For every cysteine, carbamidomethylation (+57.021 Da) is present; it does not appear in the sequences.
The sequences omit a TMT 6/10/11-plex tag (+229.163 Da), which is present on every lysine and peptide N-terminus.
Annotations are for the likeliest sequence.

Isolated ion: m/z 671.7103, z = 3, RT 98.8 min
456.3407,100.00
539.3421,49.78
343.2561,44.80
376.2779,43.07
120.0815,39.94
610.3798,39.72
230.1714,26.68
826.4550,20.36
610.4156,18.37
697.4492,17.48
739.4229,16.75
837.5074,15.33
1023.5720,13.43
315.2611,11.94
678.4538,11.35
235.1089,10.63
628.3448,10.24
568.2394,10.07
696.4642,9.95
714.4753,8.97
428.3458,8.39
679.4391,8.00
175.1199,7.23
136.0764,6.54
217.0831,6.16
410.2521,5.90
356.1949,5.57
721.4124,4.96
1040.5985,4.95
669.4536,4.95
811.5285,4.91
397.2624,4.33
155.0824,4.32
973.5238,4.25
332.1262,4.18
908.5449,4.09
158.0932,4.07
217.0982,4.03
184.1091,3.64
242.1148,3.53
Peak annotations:
456.3407,b2
539.3421,y2
343.2561,b1
376.2779,y1
120.0815,imm(F)
610.3798,y3
230.1714,intact tag
826.4550,y5
610.4156,b4
697.4492,b5
739.4229,y4
837.5074,b6-NH3
1023.5720,b8-NH3
315.2611,a1
235.1089,int(FS)
428.3458,a2
679.4391,b5-H2O
136.0764,imm(Y)
217.0831,int(SE)
721.4124,y4-H2O
1040.5985,b8
669.4536,a5
155.0824,int(PG)
973.5238,y6
908.5449,b7-NH3
217.0982,int(FS-H2O)
242.1148,int(PGS)
First choice: IIPGSR[Deamidated]ADFSEAYK
Confidence: high
Next best: none
Precursor error: +5.3 ppm
Explained intensity: 85%
Protein match: 2',3'-cyclic-nucleotide 3'-phosphodiesterase (Cnp, P16330)
Residues: 88-101
Species: Mus musculus
Measured neutral mass: 2012.109 Da

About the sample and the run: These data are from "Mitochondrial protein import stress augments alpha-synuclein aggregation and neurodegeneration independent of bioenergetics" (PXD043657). Organism: Mus musculus. Experimental condition: material: spinal cord, Triton X-100 insoluble fraction; extract: 0.5% Triton X-100 insoluble fraction. The proteins underwent trypsin digestion. Data acquired on Orbitrap Fusion Lumos.